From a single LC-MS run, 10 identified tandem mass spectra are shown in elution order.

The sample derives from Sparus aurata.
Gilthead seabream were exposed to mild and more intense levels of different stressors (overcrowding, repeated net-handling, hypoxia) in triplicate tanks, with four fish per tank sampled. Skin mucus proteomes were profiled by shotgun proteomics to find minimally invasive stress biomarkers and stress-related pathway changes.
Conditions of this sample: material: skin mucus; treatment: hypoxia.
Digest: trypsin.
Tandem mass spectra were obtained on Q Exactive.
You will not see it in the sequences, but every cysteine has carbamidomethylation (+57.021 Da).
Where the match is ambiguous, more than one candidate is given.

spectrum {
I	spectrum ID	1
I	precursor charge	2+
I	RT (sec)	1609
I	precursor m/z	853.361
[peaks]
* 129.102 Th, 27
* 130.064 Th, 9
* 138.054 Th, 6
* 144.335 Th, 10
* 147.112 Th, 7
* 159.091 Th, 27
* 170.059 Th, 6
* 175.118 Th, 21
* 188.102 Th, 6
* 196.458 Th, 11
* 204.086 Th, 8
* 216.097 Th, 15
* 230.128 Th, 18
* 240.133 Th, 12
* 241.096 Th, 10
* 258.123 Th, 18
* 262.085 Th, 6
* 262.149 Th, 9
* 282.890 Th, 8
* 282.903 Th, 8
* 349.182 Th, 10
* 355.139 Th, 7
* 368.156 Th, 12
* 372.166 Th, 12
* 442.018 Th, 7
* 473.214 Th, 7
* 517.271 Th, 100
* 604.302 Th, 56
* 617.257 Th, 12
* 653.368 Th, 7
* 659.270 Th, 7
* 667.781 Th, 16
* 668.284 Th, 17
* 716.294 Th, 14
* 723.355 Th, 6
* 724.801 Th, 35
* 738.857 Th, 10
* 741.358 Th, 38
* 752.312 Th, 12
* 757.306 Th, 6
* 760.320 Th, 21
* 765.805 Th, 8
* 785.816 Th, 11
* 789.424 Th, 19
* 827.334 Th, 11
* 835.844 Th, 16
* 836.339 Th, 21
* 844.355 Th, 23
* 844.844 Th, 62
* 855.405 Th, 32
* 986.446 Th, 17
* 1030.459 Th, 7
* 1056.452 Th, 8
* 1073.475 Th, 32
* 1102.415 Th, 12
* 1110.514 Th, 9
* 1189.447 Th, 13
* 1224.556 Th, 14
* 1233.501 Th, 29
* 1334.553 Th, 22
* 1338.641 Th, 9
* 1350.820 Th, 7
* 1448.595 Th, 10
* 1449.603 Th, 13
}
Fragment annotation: y1 +R (175.118); y2 +S (262.149); y3 +S (349.182); y5 +PA (517.271); y6 +S (604.302); y7 +H (741.358); y8 +N (855.405); y9 +M (986.446); y10 +S (1073.475); y11 +C (1233.501); y11²⁺ (617.257); y12 +T (1334.553); y12²⁺ (667.781); y13 +N (1448.595); y13²⁺ (724.801); y14²⁺ +A (760.320); b2 +WA (258.123); b3 +N (372.166); b4 +T (473.214); b9 (1102.415); b10 +S (1189.447); y7-H2O (723.355); y10-NH3 (1056.452); y12-NH3²⁺ (659.270); y13-NH3²⁺ (716.294); b3-NH3 (355.139); b14-H2O²⁺ (757.306); a2 (230.128); p-H2O²⁺ (844.355); p-NH3²⁺ (844.844); internal-NT-CO (188.102); internal-NT (216.097); internal-TC (262.085); imm. W (159.091); y12²⁺ 13C (668.284); y13 13C (1449.603)
First choice: WANTCSMNHSPASSR (prob. 0.99)

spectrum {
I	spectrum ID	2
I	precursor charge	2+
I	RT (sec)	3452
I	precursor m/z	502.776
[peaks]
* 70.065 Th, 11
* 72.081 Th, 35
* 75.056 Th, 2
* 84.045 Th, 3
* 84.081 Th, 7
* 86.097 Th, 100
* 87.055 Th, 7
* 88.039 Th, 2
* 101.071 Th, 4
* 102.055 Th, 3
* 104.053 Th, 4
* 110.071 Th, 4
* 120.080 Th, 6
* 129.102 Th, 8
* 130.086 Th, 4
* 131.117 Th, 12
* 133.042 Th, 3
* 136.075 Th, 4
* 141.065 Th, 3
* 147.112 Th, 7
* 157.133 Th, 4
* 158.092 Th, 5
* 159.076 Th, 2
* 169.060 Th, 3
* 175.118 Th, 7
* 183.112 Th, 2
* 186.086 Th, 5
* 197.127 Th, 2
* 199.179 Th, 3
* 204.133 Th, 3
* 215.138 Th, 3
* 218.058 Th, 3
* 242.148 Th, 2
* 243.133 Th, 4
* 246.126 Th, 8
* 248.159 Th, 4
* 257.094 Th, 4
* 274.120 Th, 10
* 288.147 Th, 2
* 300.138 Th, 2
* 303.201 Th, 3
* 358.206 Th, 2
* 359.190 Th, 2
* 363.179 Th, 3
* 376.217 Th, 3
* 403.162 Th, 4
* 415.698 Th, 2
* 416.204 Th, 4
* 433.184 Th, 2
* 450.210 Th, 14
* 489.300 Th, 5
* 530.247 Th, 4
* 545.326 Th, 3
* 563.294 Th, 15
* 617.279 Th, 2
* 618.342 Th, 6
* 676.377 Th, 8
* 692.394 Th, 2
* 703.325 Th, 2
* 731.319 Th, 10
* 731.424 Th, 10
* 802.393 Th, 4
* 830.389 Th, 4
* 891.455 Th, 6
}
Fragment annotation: y1 +K (147.112); y2 +T (248.159); y3 +Q (376.217); y4 +L (489.300); y5 +E (618.342); y6 +L (731.424); y7 +C (891.455); b2 +IC (274.120); y1-H2O (129.102); y1-NH3 (130.086); y3-H2O (358.206); y3-NH3 (359.190); a2 (246.126); internal-CLE (403.162); imm. E-H2O (84.045); imm. K-NH3 (84.081); imm. L/I (86.097); imm. Q (101.071); imm. E (102.055); imm. C(cam) (133.042)
First choice: ICLELQTK (prob. 0.99)

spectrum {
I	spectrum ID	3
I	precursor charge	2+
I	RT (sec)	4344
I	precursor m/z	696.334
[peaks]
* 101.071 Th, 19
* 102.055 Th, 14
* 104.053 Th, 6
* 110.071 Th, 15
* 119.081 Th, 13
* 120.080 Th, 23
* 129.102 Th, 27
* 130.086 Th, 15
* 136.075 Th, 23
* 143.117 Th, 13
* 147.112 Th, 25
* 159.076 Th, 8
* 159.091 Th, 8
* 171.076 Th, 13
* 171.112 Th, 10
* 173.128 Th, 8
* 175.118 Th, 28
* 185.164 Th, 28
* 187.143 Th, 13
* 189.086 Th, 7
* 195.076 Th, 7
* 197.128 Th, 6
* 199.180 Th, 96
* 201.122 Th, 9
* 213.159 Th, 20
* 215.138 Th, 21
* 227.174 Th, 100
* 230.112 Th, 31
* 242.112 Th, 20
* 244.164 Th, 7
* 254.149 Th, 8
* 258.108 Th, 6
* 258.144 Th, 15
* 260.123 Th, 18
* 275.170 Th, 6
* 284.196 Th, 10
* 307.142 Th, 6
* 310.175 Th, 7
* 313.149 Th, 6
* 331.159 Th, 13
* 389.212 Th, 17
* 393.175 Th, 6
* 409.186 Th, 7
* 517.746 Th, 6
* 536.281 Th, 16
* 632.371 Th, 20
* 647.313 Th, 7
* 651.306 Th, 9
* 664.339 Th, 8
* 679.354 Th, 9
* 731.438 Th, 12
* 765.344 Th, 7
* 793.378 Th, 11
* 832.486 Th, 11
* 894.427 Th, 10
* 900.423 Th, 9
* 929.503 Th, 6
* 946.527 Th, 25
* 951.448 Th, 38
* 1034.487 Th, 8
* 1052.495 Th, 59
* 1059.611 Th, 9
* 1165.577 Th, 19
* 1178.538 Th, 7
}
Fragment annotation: y1 +K (147.112); y2 +C (307.142); y7 (900.423); b2 +TQ (230.112); b3 +Y (393.175); y1-H2O (129.102); y1-NH3 (130.086); imm. Q (101.071); imm. Y (136.075)
First choice: TQYVGPYYICK (prob. 0.90)
Probable second peptide in the scan: TSAALNTVGTVISR (2+), giving y1 (175.118); b2 (189.086); b3 (260.123); b4 (331.159); y6 (632.371); y7 (731.438); y8 (832.486); y9 (946.527); y10 (1059.611)

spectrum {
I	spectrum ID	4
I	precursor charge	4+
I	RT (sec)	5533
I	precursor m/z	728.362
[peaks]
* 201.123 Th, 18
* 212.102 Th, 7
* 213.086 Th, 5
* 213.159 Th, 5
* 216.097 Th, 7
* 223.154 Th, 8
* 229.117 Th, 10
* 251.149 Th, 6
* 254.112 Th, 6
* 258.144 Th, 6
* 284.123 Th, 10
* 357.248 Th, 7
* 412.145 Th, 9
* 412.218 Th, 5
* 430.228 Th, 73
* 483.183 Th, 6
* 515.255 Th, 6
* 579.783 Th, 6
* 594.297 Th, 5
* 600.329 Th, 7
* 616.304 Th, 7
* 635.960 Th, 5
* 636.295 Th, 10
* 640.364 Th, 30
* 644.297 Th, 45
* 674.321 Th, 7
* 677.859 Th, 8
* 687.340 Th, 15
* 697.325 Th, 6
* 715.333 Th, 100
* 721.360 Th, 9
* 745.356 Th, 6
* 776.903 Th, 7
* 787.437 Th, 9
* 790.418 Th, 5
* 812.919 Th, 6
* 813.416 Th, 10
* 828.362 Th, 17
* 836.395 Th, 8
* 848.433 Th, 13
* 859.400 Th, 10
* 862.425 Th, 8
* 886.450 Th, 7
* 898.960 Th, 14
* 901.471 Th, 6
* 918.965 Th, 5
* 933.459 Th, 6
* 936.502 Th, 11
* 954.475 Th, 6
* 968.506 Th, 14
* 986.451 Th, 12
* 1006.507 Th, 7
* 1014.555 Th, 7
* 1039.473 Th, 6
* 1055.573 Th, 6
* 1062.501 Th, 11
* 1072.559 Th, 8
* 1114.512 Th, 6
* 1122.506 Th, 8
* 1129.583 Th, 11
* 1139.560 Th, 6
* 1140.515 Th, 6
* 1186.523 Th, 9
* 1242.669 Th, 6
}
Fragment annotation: y4 (430.228); y6 +PL (640.364); y7 +F (787.437); y8 +N (901.471); y9 +L (1014.555); y10 +D (1129.583); y11 +L (1242.669); y15²⁺ (812.919); y16²⁺ +A (848.433); y17²⁺ +T (898.960); y19²⁺ +SQ (1006.507); b4 (515.255); b5 +E (644.297); b6 +A (715.333); b9 +PSS (986.451); b10 +Q (1114.512); b20²⁺ (1062.501); y2-H2O (258.144); y4-H2O (412.218); y18-NH3²⁺ (954.475); b6-H2O (697.325); a5 (616.304); a6 (687.340); internal-LD-CO (201.123); internal-SQ (216.097); internal-HL-CO (223.154); internal-LD (229.117); internal-HL (251.149); internal-PGE (284.123); y15²⁺ 13C (813.416)
First choice: RQETEAPSSQTASASHLDLNFPLPGEK (prob. 0.99)

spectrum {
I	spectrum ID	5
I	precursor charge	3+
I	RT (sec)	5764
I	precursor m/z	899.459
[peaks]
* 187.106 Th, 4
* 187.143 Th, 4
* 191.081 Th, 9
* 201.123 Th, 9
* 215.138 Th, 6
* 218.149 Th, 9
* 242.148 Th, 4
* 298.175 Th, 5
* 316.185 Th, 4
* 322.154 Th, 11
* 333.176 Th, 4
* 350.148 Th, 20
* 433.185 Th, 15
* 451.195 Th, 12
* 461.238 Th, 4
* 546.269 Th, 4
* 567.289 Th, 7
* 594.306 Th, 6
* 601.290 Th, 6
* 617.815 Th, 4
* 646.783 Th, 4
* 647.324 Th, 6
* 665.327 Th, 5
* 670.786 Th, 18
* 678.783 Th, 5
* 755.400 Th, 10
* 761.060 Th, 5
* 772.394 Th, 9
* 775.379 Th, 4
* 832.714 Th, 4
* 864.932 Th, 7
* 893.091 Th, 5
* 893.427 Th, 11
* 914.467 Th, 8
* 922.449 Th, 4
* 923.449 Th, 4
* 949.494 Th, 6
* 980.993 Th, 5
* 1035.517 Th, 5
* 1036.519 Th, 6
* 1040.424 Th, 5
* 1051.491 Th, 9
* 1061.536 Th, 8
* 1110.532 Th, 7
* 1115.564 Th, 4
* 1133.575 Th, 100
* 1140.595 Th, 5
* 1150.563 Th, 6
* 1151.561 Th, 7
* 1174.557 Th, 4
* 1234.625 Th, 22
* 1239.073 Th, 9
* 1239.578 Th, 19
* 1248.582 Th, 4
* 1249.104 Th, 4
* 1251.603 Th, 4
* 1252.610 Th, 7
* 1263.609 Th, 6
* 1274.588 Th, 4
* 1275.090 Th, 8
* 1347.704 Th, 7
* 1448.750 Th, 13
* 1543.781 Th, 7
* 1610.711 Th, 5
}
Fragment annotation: y5 (601.290); y9 (914.467); y10 +F (1061.536); y15 (1543.781); y15²⁺ (772.394); y17²⁺ +AN (864.932); y20²⁺ +NQV (1035.517); y22²⁺ +PL (1140.595); b2 +TV (201.123)
First choice: TVSEPLNQVANPNSAIFGGAKPREEA (prob. 0.90)

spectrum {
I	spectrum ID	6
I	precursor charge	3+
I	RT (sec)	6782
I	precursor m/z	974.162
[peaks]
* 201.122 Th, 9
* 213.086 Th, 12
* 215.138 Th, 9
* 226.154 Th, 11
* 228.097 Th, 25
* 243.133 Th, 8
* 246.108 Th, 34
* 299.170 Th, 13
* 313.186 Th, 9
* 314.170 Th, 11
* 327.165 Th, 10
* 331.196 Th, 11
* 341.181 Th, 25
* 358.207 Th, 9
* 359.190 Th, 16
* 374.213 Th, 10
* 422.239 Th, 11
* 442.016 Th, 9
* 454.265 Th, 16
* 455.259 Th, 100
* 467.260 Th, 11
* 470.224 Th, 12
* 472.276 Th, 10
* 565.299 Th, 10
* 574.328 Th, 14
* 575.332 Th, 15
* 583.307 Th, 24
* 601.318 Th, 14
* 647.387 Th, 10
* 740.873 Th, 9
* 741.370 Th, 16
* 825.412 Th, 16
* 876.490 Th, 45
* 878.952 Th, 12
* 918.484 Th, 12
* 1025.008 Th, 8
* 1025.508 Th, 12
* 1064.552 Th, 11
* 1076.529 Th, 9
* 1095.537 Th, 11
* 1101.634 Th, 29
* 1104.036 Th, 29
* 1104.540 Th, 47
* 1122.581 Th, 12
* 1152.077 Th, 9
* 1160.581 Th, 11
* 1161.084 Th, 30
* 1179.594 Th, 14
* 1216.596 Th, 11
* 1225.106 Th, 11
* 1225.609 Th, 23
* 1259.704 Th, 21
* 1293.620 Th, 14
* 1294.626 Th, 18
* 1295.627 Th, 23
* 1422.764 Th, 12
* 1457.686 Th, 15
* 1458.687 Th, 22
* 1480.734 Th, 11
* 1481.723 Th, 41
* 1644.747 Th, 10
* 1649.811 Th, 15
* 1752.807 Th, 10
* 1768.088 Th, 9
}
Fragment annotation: y4 (358.207); y5 +P (455.259); y9 (876.490); y11 +PK (1101.634); y13 +GT (1259.704); y14 +Y (1422.764); y17²⁺ +GNY (878.952); y19²⁺ +YE (1025.008); y21²⁺ +GT (1104.036); y22²⁺ +I (1160.581); y23²⁺ +E (1225.106); b3 +SGT (246.108); b4 +L (359.190); b5 +L (472.276); b6 +E (601.318); y22-NH3²⁺ (1152.077); y23-NH3²⁺ (1216.596); b3-H2O (228.097); b4-H2O (341.181); b5-H2O (454.265); b6-H2O (583.307); b15-NH3 (1644.747); a4 (331.196); internal-TL (215.138); internal-PK (226.154); internal-LE (243.133); internal-PPVQ (422.239); internal-PKPPVQ (647.387); y19²⁺ 13C (1025.508); y21²⁺ 13C (1104.540); y22²⁺ 13C (1161.084); y23²⁺ 13C (1225.609)
First choice: SGTLLEIGTYEGNYYGTPKPPVQPPGGK (prob. 0.90)

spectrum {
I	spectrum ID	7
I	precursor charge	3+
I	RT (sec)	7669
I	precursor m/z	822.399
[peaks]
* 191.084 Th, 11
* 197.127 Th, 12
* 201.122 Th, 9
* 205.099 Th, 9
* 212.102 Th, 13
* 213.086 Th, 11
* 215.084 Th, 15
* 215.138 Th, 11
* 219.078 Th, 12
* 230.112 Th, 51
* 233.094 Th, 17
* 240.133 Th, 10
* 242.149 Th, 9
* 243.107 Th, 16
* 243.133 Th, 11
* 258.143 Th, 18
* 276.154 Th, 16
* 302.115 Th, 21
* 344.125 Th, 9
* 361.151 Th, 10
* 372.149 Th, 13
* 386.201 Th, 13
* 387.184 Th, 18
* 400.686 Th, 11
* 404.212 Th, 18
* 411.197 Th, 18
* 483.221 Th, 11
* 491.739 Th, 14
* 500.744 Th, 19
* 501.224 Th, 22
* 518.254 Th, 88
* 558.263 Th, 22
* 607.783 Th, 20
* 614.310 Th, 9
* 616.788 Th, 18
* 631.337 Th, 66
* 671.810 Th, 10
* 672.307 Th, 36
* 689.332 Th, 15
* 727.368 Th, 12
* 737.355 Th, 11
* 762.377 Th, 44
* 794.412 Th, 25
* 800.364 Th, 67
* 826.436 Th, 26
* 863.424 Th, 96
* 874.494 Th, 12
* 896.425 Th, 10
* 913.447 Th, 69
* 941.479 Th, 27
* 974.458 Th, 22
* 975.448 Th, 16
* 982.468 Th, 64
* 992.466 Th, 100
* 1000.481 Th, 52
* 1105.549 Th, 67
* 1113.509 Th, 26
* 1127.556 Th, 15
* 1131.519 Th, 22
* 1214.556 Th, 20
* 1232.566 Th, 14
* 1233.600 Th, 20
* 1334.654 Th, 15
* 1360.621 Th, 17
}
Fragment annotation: y2 +EK (276.154); y3 +Q (404.212); y4 +N (518.254); y5 +I (631.337); y6 +M (762.377); y7 +T (863.424); y8 +E (992.466); y9 +L (1105.549); y10 +Q (1233.600); y11 +T (1334.654); b4 (411.197); b5 +F (558.263); b6 +N (672.307); b7 +Q (800.364); b7²⁺ (400.686); b8 +L (913.447); b9 +S (1000.481); b9²⁺ (500.744); b10 +M (1131.519); b11 +T (1232.566); b11²⁺ (616.788); b12 +Q (1360.621); b13²⁺ +L (737.355); b17²⁺ (974.458); y2-H2O (258.143); y3-H2O (386.201); y3-NH3 (387.184); y4-NH3 (501.224); y5-NH3 (614.310); y8-NH3 (975.448); b8-NH3 (896.425); b9-H2O (982.468); b9-H2O²⁺ (491.739); b10-H2O (1113.509); b11-H2O (1214.556); b11-H2O²⁺ (607.783); b12-H2O²⁺ (671.810); internal-SM-CO (191.084); internal-LS (201.122); internal-MT-CO (205.099); internal-TQ-H2O (212.102); internal-MT-H2O (215.084); internal-LE-CO (215.138); internal-SM (219.078); internal-TQ (230.112); internal-MT (233.094); internal-QL (242.149); internal-NQ (243.107); internal-LE (243.133); internal-MTQ (361.151); internal-NQE (372.149)
First choice: ATTHFNQLSMTQLETMINQEK (prob. 0.99)

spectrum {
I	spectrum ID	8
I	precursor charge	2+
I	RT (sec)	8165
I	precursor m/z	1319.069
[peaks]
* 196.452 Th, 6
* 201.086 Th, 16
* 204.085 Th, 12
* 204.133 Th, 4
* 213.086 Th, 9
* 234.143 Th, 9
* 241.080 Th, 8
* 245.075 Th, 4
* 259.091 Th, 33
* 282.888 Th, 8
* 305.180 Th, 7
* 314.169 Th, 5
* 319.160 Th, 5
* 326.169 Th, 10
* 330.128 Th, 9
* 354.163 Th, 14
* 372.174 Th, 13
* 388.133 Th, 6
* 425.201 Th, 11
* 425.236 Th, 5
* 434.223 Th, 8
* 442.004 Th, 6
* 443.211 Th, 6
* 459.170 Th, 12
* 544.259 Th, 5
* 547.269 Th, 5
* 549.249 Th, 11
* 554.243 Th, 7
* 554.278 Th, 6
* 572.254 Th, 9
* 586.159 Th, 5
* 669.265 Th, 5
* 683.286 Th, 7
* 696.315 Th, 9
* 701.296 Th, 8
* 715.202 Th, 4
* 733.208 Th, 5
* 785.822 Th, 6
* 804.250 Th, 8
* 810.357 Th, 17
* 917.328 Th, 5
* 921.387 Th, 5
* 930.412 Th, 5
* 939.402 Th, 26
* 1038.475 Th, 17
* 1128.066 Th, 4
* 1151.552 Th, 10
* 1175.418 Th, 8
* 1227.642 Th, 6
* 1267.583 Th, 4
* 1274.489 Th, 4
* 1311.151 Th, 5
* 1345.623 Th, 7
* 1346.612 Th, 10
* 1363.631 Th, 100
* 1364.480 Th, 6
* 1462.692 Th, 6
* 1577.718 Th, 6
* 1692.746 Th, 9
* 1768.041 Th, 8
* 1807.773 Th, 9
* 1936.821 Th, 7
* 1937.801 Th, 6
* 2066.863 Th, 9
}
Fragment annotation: y2 +SK (234.143); y3 +A (305.180); y4 +E (434.223); y5 +D (549.249); y6 +F (696.315); y7 +N (810.357); y8 +E (939.402); y9 +V (1038.475); y10 +L (1151.552); y12 +PD (1363.631); y13 +V (1462.692); y14 +D (1577.718); y15 +D (1692.746); y16 +D (1807.773); y17 +E (1936.821); b2 +EE (259.091); b3 +I (372.174); b4 +A (443.211); b5 +E (572.254); b6 +E (701.296); b10 (1175.418); b11 +V (1274.489); y8-H2O (921.387); y12-H2O (1345.623); y12-NH3 (1346.612); b2-H2O (241.080); b3-H2O (354.163); b4-H2O (425.201); b5-H2O (554.243); b6-H2O (683.286); a5 (544.259); internal-AE (201.086); internal-PD (213.086); internal-ED (245.075); internal-EIA (314.169); internal-PDL (326.169); internal-AEE (330.128); internal-EEE (388.133); internal-VPDL (425.236); internal-AEEE (459.170); internal-PDLVE (554.278)
First choice: EEIAEEEDDDVPDLVENFDEASK (prob. 0.99)

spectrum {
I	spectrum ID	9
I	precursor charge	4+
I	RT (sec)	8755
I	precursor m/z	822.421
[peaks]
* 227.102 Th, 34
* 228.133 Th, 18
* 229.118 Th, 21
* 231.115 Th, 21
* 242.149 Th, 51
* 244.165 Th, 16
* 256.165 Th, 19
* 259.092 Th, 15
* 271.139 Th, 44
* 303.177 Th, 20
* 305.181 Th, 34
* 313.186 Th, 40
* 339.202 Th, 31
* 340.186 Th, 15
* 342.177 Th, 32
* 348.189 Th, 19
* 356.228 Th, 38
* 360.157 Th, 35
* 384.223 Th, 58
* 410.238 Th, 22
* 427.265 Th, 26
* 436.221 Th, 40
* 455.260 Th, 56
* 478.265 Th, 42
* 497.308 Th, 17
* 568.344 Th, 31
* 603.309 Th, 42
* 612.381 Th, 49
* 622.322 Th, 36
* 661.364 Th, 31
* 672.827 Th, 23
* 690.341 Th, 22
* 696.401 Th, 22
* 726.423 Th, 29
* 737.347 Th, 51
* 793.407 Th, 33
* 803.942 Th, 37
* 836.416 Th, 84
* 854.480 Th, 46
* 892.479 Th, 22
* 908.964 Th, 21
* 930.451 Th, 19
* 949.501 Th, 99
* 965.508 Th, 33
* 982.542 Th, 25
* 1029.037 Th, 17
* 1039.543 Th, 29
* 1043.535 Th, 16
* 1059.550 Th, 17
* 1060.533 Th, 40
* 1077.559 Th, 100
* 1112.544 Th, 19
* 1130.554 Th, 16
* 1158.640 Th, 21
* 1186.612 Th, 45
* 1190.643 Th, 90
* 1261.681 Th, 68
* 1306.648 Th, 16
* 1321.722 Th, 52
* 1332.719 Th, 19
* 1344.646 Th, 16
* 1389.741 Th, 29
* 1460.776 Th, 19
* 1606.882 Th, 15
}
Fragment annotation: y2 +QR (303.177); y5 +PLV (612.381); y6 +N (726.423); y7 +Q (854.480); y8 +Q (982.542); y11 +PEL (1321.722); y11²⁺ (661.364); b9 (930.451); b10 +L (1043.535); y8-NH3 (965.508); b3-H2O (339.202); b3-NH3 (340.186)
First choice: KLDLDNSGSLSVEEFMSLPELQQNPLVQR (prob. 0.90)

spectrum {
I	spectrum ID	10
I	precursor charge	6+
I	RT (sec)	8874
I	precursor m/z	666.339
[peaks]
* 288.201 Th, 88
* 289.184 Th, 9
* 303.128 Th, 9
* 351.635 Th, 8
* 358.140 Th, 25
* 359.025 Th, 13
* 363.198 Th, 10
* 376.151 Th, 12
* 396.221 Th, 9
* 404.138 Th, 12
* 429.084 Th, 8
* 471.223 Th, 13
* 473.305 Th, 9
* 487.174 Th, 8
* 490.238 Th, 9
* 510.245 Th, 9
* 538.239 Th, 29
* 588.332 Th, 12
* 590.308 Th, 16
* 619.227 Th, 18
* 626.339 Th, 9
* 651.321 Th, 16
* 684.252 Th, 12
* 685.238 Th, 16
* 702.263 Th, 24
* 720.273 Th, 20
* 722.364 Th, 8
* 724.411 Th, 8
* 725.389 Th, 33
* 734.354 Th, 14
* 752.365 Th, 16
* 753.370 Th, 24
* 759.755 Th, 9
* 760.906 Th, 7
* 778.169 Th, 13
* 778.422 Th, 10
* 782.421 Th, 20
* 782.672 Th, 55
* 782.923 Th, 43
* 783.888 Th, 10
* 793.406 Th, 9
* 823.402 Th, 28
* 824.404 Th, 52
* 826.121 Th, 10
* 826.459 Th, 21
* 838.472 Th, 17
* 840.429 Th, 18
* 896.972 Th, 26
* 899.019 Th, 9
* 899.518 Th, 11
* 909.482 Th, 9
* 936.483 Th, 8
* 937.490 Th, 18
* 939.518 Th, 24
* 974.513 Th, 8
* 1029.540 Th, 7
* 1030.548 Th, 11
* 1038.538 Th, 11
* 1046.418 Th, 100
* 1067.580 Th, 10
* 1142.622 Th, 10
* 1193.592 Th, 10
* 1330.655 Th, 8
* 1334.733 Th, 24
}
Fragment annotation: y3 +AAK (289.184); y5 +AL (473.305); y6 +D (588.332); y7 +H (725.389); y7²⁺ (363.198); y8 +L (838.472); y9 +T (939.518); y10 +Q (1067.580); y13 +PGL (1334.733); y14²⁺ +L (724.411); y17²⁺ +HVL (899.019); y24³⁺ (826.121); b3 +SQS (303.128); b6 +SND (619.227); b7 +T (720.273); b5-NH3 (487.174); b7-H2O (702.263); internal-PGLQ (396.221); internal-SSND (404.138); internal-PTAMH (538.239); internal-PTAMHI (651.321); y24³⁺ 13C (826.459); y17²⁺ 13C (899.518)
First choice: SQSSNDTFPTAMHIAAATEVHHVLLPGLQTLHDALAAK (prob. 0.90)